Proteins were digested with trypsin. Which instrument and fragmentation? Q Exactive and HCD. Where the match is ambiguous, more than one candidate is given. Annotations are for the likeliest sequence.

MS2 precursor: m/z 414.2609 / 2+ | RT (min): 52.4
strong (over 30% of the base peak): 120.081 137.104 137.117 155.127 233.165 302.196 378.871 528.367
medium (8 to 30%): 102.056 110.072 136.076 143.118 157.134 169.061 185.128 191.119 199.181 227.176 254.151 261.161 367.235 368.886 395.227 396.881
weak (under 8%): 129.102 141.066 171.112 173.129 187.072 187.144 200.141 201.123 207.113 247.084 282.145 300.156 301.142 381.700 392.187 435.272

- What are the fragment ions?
  155.127 [y1 +K[+8.0142]], 302.196 [y2 +F], 528.367 [y4 +IL], 187.072 [b2 +EG], 300.156 [b3 +I], 137.117 [y1-H2O], 169.061 [b2-H2O], 282.145 [b3-H2O], 395.227 [b4-H2O], 102.056 [a1], 143.118 [internal GI-CO], 171.112 [internal GI], 199.181 [internal II-CO], 227.176 [internal II], 233.165 [internal LF-CO], 261.161 [internal LF], 120.081 [F immonium]

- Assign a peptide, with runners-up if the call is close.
  EGIILFK[+8.0142]
Certainty: 95%